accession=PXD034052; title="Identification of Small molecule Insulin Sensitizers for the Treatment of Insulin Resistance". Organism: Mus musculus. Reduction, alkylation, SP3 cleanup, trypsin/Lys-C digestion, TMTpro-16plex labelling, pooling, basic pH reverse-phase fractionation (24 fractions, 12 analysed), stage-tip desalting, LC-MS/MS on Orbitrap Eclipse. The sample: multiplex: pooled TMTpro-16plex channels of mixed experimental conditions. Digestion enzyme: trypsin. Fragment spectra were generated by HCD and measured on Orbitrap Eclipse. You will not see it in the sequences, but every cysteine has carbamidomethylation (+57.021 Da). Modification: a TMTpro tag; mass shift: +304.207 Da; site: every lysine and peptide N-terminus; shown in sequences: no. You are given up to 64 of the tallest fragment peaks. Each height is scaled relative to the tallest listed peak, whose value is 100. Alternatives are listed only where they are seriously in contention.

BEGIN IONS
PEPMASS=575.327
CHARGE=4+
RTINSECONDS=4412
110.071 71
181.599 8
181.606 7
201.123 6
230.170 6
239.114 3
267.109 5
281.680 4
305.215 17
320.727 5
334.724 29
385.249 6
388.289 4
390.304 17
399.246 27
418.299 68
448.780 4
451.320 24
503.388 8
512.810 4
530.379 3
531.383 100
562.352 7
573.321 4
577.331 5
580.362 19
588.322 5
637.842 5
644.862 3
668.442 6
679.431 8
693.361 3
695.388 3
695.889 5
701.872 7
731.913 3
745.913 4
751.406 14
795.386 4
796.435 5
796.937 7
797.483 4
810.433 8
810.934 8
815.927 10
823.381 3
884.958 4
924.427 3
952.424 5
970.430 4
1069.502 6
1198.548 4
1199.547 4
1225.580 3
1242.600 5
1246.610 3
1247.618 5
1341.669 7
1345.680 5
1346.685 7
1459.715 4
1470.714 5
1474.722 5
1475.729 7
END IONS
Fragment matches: y1 +K (451.320); y2 +E (580.362); y3 +V (679.431); y8 2+ (637.842); y9 2+ +Q (701.872); y10 2+ +V (751.406); y11 2+ +E (815.927); b1 +L (418.299); b2 +L (531.383); b3 +H (668.442); b3 2+ (334.724); b4 +E (797.483); b4 2+ (399.246); b5 2+ +V (448.780); b6 2+ +Q (512.810); b7 2+ +E[Cation:Na] (588.322); b8 2+ +L (644.862); b9 2+ +T (695.388); b10 2+ +T (745.913); b11 2+ +E (810.433); y2-H2O (562.352); y2-H2O 2+ (281.680); y9-NH3 2+ (693.361); a1 (390.304); a2 (503.388); int. HE-CO (239.114); int. HE (267.109); imm H (110.071); cleaved tag (305.215); b9 2+ M+1 (695.889); b11 2+ M+1 (810.934)
Assignment: LLHEVQELTTEVEK, carrying a sodium ion in place of a proton (+21.982 Da) at an undetermined site
Probability: 90%
Source protein: Dynactin subunit 2 (Dctn2, Q99KJ8) | Species: Mus musculus | Neutral mass: 2297.279 Da